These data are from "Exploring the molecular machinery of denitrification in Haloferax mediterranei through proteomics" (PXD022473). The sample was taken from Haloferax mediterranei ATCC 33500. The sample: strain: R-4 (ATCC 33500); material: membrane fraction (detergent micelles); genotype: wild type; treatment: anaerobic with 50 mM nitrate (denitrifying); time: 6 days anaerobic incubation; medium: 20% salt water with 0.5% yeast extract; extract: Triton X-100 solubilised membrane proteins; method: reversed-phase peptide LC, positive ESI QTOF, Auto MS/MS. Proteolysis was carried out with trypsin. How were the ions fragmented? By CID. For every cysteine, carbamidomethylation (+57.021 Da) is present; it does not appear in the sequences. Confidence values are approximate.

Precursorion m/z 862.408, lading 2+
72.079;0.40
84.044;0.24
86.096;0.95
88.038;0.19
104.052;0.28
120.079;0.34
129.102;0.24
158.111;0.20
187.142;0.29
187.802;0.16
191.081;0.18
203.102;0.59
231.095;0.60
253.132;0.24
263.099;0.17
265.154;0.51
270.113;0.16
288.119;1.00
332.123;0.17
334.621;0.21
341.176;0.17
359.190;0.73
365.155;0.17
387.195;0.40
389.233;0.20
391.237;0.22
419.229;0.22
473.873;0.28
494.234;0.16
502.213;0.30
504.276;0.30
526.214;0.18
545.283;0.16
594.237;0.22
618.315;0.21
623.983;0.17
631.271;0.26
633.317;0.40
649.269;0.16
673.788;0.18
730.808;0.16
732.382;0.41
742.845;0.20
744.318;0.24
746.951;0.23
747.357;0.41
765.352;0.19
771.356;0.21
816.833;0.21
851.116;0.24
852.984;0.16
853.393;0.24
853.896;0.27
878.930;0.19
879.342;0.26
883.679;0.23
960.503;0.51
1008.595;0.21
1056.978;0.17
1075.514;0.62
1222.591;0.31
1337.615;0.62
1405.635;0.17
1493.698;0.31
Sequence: TEGVDFDDLVESELR (confidence 99%)
Mods: none; Elemental formula: C73H114N18O30; Bond coverage: 10 of 14; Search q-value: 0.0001; From protein: ArsR family transcriptional regulator (HFX_2106, I3R6D7); Protein positions: 80-94; Protein's organism: Haloferax mediterranei; Observed mass: 1722.801 Da; Order not fixed by the main ion series: T1-E2, S12-R15
Ion assignments: 504.276 -> y4; 633.317 -> y5; 732.382 -> y6; 960.503 -> y8; 1075.514 -> y9; 1222.591 -> y10; 1337.615 -> y11; 1493.698 -> y13; 747.357 -> y13(2+); 231.095 -> b2; 288.119 -> b3; 387.195 -> b4; 502.213 -> b5; 879.342 -> b8; 270.113 -> b3-18; 631.271 -> b6-18; 203.102 -> a2; 359.190 -> a4; 853.393 -> parent-18(2+); 853.896 -> parent-17(2+); 72.079 -> V immonium; 84.044 -> E-18 immonium; 86.096 -> L/I immonium; 88.038 -> D immonium; 120.079 -> F immonium